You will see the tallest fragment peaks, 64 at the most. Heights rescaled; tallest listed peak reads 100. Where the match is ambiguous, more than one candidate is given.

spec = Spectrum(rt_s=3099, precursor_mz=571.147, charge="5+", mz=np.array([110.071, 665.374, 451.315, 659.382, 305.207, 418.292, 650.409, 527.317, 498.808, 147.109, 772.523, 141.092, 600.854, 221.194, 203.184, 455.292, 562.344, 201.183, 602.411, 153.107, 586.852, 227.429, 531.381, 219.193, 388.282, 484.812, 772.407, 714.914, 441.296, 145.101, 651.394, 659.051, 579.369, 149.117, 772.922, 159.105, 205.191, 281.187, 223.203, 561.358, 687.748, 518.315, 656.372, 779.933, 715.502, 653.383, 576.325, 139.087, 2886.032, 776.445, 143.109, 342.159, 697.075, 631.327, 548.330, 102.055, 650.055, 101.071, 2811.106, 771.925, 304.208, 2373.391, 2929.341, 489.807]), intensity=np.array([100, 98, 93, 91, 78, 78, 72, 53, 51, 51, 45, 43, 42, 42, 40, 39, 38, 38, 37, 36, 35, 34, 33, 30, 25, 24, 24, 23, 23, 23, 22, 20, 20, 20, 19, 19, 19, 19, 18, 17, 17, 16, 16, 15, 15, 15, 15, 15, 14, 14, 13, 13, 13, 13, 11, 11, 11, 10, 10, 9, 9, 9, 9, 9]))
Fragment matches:
451.32 y(1)+
579.37 y(2)+
650.41 y(3)+
418.29 b(1)+
531.38 b(2)+
602.41 b(3)+
715.50 b(4)+
772.52 b(5)+
455.29 b(6)++
498.81 b(7)++
527.32 b(8)++
600.85 b(9)++
665.37 b(10)++
714.91 b(11)++
659.38 b(13)+++
697.08 b(14)+++
562.34 y(2)-NH3+
489.81 b(7)-H2O++
518.32 b(8)-H2O++
656.37 b(10)-H2O++
548.33 internal DK[iTRAQ8plex]
776.45 internal EVDK[iTRAQ8plex]
101.07 Q immonium
102.06 E immonium
110.07 H immonium
Best candidate: [iTRAQ8plex]-IIALGHSGFEVDK[iTRAQ8plex]LIAQK[iTRAQ8plex] - 0.99
Formula: C110[13C]21H219N32[15N]3O34
Matched intensity: 53%
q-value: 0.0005
Neutral mass: 2850.699 Da

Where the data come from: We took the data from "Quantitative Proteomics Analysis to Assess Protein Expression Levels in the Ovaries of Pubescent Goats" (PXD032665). The sample is from Capra hircus. Sample details: strain: Anhui white goat; material: ovary; itraq mix: prepubertal and pubertal ovaries. Digestion was done with trypsin. Analysis was carried out on Q Exactive HF.